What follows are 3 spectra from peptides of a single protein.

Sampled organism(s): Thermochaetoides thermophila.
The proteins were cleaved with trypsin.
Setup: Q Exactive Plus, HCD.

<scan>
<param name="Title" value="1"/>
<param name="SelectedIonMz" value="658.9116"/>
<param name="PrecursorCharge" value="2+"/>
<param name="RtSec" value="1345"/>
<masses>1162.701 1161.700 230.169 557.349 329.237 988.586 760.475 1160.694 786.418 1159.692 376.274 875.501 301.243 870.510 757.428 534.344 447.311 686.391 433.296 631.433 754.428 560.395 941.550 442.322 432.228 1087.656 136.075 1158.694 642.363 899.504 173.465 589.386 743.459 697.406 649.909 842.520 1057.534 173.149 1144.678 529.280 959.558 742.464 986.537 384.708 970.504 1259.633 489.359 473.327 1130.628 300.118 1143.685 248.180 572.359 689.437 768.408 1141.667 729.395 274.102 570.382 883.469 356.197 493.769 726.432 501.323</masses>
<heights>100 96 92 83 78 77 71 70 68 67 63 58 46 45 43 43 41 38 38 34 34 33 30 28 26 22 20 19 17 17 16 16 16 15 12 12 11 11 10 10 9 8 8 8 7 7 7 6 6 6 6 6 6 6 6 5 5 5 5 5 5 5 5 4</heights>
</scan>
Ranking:
1. [+229.1629]-VIDEALAK[+229.1629] (near certain, 99%)
Ion assignments:
230.169 → tag ion
301.243 → a1+
329.237 → b1+
376.274 → y1+
442.322 → b2+
447.311 → y2+
557.349 → b3+
560.395 → y3+
631.433 → y4+
649.909 → precursor-H2O++
686.391 → b4+
742.464 → y5-H2O+
757.428 → b5+
760.475 → y5+
842.520 → a6+
870.510 → b6+
875.501 → y6+
941.550 → b7+
988.586 → y7+

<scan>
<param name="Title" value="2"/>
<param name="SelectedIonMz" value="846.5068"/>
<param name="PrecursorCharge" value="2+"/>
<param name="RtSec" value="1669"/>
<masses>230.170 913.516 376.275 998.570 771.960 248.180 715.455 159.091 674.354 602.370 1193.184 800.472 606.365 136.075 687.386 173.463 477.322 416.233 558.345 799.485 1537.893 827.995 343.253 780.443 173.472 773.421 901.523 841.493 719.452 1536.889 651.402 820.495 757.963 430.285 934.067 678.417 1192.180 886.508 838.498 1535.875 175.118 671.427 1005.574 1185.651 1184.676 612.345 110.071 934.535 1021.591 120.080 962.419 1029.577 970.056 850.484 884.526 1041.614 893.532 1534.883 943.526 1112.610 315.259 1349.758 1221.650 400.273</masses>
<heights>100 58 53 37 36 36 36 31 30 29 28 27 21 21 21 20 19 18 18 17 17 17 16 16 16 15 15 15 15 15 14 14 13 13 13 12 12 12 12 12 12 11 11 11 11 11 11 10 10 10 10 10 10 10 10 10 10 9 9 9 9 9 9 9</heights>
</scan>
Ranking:
1. [+229.1629]-LSQIQIEFQK[+229.1629] (near certain, 99%)
Ion assignments:
120.080 → imm. F
230.170 → tag ion
315.259 → a1+
343.253 → b1+
376.275 → y1+
430.285 → b2+
558.345 → b3+
651.402 → y3+
671.427 → b4+
780.443 → y4+
799.485 → b5+
893.532 → y5+
1021.591 → y6+
1041.614 → b7+
1349.758 → y9+
Likely interfering peptide: [+229.1629]-TVEDVLGLEK[+229.1629]PADLPEK[+229.1629] [z=3] - y3+ 602.370, b4+ 674.354, y4+ 715.455, b5+ 773.421, b6+ 886.508, y6+ 901.523, b7+ 943.526, y7+ 998.570, b9+ 1185.651

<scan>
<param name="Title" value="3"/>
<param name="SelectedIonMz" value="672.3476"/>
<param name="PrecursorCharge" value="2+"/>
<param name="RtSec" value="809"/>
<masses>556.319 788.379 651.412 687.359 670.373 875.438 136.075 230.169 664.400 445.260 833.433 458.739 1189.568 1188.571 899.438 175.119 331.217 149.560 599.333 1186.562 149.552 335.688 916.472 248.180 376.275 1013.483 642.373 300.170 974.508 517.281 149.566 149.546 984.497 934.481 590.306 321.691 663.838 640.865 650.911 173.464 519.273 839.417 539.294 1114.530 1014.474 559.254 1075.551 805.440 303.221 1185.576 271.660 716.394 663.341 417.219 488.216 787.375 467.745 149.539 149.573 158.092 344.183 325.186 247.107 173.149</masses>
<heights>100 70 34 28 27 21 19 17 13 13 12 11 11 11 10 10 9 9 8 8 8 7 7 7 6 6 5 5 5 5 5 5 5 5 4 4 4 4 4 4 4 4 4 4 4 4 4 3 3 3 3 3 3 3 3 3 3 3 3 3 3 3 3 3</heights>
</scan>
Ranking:
1. [+229.1629]-TNPMDPVQGR (near certain, 99%)
Ion assignments:
158.092 → y1-NH3+
175.119 → y1+
230.169 → tag ion
303.221 → a1+
325.186 → int(PVQ)
331.217 → b1+
445.260 → b2+
539.294 → y5-NH3+
556.319 → y5+
663.341 → precursor-H2O++
663.838 → precursor-NH3++
788.379 → b5+
899.438 → y8+
984.497 → b7+
1013.483 → y9+

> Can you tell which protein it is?
Metalloendopeptidase-like protein (CTHT_0036690, G0S7K9, Chaetomium thermophilum).

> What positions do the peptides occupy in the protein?
VIDEALAK (135-142), LSQIQIEFQK (185-194), TNPMDPVQGR (673-682).

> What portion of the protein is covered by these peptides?
Covered: 28 of 722 residues = 4%.